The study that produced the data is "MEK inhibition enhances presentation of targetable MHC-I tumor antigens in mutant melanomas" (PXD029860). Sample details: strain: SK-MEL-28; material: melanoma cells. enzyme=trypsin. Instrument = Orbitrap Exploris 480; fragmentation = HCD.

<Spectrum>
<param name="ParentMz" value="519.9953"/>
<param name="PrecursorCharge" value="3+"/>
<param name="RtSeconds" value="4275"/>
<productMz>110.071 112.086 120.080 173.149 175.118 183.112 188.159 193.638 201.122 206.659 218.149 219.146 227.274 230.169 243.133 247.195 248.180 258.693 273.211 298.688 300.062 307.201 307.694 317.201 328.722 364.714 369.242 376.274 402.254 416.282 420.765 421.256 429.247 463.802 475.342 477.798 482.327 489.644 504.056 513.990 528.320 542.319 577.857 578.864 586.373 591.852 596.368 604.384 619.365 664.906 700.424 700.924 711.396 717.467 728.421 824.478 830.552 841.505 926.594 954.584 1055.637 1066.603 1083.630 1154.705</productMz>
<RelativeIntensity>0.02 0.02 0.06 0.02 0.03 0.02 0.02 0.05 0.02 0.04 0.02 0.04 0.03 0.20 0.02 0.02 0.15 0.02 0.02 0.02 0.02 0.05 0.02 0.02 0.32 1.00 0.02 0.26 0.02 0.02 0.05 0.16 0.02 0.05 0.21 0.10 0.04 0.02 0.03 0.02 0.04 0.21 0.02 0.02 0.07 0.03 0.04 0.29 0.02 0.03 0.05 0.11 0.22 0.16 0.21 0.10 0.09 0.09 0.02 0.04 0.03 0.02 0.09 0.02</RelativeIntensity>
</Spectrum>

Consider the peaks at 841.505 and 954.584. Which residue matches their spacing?
The separation is 113.079, consistent with leucine or isoleucine (L/I) at residue mass 113.084.

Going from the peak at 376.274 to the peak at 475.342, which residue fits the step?
Taking the difference yields 99.068, in agreement with valine (V), residue mass 99.068.

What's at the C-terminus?
That is lysine (K).

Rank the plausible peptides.
(tmt)-RINDIIEVK(tmt)
P(correct): 99%
Other candidates: n/a

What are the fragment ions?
[(376.274, "y1 +K(tmt)"), (475.342, "y2 +V"), (604.384, "y3 +E"), (717.467, "y4 +I"), (830.552, "y5 +I"), (193.638, "b1^2+ +(tmt)-R"), (307.201, "b3^2+ +IN"), (728.421, "b4 +D"), (364.714, "b4^2+"), (841.505, "b5 +I"), (421.256, "b5^2+"), (954.584, "b6 +I"), (477.798, "b6^2+"), (1083.630, "b7 +E"), (542.319, "b7^2+"), (591.852, "b8^2+ +V"), (586.373, "y3-18"), (482.327, "b2-17"), (596.368, "b3-17"), (298.688, "b3-17^2+"), (711.396, "b4-17"), (824.478, "b5-17"), (1066.603, "b7-17"), (700.424, "a4"), (926.594, "a6"), (1055.637, "a7"), (513.990, "parent-18^3+"), (243.133, "internal-IE"), (112.086, "imm(R-17)"), (230.169, "intact tag")]

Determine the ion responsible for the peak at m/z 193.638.
m/z 193.638: b1^2+, the first residue (R), charge 2+.